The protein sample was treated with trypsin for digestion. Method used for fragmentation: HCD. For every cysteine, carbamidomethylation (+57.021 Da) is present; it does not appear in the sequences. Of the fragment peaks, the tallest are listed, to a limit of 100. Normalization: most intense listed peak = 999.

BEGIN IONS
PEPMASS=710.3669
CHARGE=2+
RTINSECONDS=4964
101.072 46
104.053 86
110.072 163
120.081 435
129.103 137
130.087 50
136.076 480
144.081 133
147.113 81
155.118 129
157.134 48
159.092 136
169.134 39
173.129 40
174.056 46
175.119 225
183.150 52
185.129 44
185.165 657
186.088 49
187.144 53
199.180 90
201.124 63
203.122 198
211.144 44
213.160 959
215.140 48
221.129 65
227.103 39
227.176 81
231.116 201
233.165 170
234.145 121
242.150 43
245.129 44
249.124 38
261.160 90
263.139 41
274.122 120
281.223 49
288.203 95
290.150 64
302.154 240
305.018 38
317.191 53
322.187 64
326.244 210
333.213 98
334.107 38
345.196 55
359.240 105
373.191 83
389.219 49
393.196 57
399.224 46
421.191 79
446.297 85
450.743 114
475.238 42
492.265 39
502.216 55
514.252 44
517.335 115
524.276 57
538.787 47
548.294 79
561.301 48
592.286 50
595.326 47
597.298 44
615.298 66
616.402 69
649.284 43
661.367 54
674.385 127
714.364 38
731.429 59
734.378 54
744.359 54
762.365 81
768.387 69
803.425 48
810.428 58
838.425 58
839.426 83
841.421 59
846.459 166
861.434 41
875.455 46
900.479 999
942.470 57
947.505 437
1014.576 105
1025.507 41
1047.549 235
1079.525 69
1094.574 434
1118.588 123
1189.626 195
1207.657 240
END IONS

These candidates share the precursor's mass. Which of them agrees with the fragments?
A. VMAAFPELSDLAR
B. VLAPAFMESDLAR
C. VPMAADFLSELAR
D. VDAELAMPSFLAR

Which one? A, VMAAFPELSDLAR. Tally of matched b and y ions: 14 for A, 4 for B, 2 for C and 2 for D.

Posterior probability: 99%
Peak labels: 175.119 y1, 359.240 y3, 561.301 y5, 674.385 y6, 803.425 y7, 900.479 y8, 450.743 y8²⁺, 1047.549 y9, 524.276 y9²⁺, 1118.588 y10, 1189.626 y11, 231.116 b2, 302.154 b3, 373.191 b4, 841.421 b8-H2O, 203.122 a2, 345.196 a4, 274.122 internal MAA, 290.150 internal AAF, 421.191 internal MAAF, 104.053 imm. M, 120.081 imm. F
Apparently also in the isolation window: VLLFTDDVALVSK (2+, m/z 710.41): 147.113 y1, 213.160 b2, 234.145 y2, 326.244 b3, 333.213 y3, 446.297 y4, 517.335 y5, 616.402 y6, 731.429 y7, 846.459 y8, 947.505 y9, 1094.574 y10, 1207.657 y11